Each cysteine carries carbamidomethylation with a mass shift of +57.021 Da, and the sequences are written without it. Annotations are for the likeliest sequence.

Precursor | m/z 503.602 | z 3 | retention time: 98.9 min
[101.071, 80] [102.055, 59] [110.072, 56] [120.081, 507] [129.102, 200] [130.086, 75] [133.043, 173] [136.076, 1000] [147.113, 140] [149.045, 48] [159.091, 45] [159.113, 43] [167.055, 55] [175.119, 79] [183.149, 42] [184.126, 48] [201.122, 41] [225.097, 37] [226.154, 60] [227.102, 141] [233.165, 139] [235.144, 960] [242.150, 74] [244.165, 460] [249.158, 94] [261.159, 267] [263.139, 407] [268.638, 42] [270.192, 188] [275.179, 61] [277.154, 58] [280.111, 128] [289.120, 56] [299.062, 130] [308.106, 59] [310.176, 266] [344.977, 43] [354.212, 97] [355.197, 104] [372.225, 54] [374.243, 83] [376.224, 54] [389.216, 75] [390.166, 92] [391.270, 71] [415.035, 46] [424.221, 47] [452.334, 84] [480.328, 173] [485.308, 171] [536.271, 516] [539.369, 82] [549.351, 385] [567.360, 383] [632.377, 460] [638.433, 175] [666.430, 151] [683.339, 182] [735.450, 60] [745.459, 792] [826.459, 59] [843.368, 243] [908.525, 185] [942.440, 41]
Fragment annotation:
102.055 Imm-E
120.081 Imm-F
129.102 y1-H2O
130.086 y1-NH3
133.043 Imm-C(cam)
136.076 Imm-Y
147.113 y1
175.119 b3-H2O^2
184.126 b3^2
201.122 LS internal
227.102 PE internal
268.638 y4^2
270.192 b2
275.179 b5-H2O^2
280.111 CF-CO internal
308.106 CF internal
310.176 y2
390.166 PEY internal
452.334 a4
480.328 b4
536.271 y4
539.369 a5
549.351 b5-H2O
567.360 b5
638.433 a6
666.430 b6
683.339 y5
826.459 b7
843.368 y6
942.440 y7
Sequence: RIPLSVCFPEYK - confident, 99%
Mods: only the fixed ones
Intensity explained: 51%
Cleavages seen: 9 of 11
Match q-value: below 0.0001
Source protein: Guanine nucleotide-binding protein G(z) subunit alpha (Gnaz, O70443)
Protein positions: 281-292
Protein's organism: Mus musculus
Neutral mass: 1507.784 Da
Order not shown by the fragments: R1-I2, P9-E10
Probable co-eluting peptide: VYLFLQPK [z=2] - y2 244.165, b2 263.139, y3 372.225, b3 376.224, y4 485.308, y5 632.377, y6 745.459, y7 908.525

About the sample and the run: The sample analysed here came from Mus musculus. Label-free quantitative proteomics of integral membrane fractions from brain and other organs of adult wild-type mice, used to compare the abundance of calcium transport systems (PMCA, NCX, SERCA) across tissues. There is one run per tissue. Recorded for this sample: genotype: wild type; material: spleen; extract: integral membrane fraction (carbonate-extracted); time: adult. Protein cleavage by trypsin.